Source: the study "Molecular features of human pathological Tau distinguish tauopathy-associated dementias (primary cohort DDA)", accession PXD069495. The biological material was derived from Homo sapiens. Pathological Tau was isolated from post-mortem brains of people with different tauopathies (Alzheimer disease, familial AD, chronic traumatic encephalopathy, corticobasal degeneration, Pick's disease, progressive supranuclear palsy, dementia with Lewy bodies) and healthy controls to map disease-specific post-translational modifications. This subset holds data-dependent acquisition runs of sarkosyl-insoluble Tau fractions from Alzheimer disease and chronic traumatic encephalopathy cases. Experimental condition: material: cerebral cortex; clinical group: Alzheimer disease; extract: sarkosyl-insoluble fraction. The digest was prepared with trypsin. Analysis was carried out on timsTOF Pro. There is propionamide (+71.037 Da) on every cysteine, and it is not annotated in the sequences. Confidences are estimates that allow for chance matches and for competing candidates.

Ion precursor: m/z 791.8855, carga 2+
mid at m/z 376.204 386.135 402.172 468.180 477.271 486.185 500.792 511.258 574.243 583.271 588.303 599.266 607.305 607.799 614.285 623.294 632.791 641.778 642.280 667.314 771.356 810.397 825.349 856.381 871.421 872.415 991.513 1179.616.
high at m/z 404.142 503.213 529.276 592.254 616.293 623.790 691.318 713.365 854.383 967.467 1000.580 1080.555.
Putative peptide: SNSDVIIYVGCGER
Confidence: 0.90
Elemental formula: C66H107N19O24S | Theoretical neutral mass: 1581.7457 Da | Share of listed intensity explained: 54% | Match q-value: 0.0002 | Peptide ends: one end was not made by the enzyme | Residues whose order the peaks leave open: S1-D4, G10-R14
Ion assignments:
386.135,b4-18
404.142,b4
486.185,b5-17
503.213,b5
574.243,y5-18
588.303,a6
592.254,y5
599.266,b6-17
616.293,b6
691.318,y6
854.383,y7
967.467,y8
991.513,b9
1080.555,y9
1179.616,y10